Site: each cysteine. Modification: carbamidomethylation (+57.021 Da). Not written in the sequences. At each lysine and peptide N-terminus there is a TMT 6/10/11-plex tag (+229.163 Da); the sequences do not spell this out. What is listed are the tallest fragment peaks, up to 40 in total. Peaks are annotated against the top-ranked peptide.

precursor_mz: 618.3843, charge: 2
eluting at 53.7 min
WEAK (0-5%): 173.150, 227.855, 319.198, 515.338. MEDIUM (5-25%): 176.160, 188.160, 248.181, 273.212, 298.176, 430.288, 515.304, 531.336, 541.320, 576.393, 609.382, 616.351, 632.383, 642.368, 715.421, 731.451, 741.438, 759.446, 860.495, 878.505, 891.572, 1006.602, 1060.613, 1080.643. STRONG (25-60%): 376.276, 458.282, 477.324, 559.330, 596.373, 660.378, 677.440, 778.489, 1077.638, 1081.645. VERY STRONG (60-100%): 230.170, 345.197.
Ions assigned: 376.276 -> y1, 477.324 -> y2, 576.393 -> y3, 677.440 -> y4, 778.489 -> y5, 891.572 -> y6, 345.197 -> b1, 458.282 -> b2, 559.330 -> b3, 660.378 -> b4, 759.446 -> b5, 860.495 -> b6, 541.320 -> b3-H2O, 642.368 -> b4-H2O, 741.438 -> b5-H2O, 430.288 -> a2, 531.336 -> a3, 632.383 -> a4, 731.451 -> a5, 609.382 -> precursor-H2O++, 230.170 -> tag ion
Rank 1: DITTVTK
Est. probability: 0.99
Precursor mass error: +0.2 ppm
Cleavages seen: 6 of 6
Measured neutral mass: 1234.754 Da
Order not shown by the fragments: none

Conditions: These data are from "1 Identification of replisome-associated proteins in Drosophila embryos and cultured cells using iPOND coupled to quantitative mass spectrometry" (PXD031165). Origin (species): Drosophila melanogaster. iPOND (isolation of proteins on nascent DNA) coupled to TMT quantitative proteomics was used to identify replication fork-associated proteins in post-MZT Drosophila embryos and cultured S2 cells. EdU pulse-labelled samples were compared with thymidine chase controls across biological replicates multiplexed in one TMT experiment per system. The sample: extract: iPOND streptavidin pull-down of EdU-labelled nascent chromatin; multiplexed conditions: EdU pulse and thymidine chase replicates. Proteolysis: trypsin. Tandem mass spectra were obtained by HCD.